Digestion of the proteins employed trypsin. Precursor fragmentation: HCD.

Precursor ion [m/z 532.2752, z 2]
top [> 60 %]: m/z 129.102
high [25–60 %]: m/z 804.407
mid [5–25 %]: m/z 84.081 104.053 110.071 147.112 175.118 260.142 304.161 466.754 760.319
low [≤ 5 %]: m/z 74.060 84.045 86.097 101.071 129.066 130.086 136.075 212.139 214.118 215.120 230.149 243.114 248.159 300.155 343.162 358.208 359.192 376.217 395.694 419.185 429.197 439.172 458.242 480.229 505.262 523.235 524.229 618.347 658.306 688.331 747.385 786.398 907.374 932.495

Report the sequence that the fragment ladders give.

Precursor: m/z 532.2752; charge: 2+; neutral mass: 1062.536 Da.

y ladder, starting at 19.018 for water plus a proton, read from the C-terminus:
y1 147.112: +128.094 = K
y2 248.159: +101.047 = T
y3 376.217: +128.058 = Q
y4 505.262: +129.045 = E
y5 618.347: +113.085 = L/I
y6 747.385: +129.038 = E
y7 804.407: +57.022 = G
y8 932.495: +128.088 = K
From: last y ion; to: whole peptide (MH+); difference: 131.05 = M

b ladder, read from the N-terminal end, beginning with a proton (1.007):
b2 260.142: +259.135 = tentatively K + M, order unknown
b 688.331: +428.189 = a gap of unknown composition
Gap from the last b ion to MH+ - H2O: 357.20 = a gap of unknown composition

MKGELEQTK matches; calculated mass 1062.538 Da. Note that the steps do not separate L from I.

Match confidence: confident, 99%
Explained peaks:
129.102 → y(1)-18
804.407 → y(7)
466.754 → y(8)^2+
104.053 → imm(M)
84.081 → imm(K-17)
260.142 → b(2)
147.112 → y(1)
618.347 → y(5)
86.097 → imm(L/I)
932.495 → y(8)
248.159 → y(2)
458.242 → y(8)-17^2+
130.086 → y(1)-17
505.262 → y(4)
243.114 → b(2)-17
747.385 → y(6)
376.217 → y(3)
358.208 → y(3)-18
786.398 → y(7)-18
688.331 → b(6)
74.060 → imm(T)
359.192 → y(3)-17
300.155 → GEL internal
429.197 → GELE internal
101.071 → imm(Q)
230.149 → y(2)-18
84.045 → imm(E-18)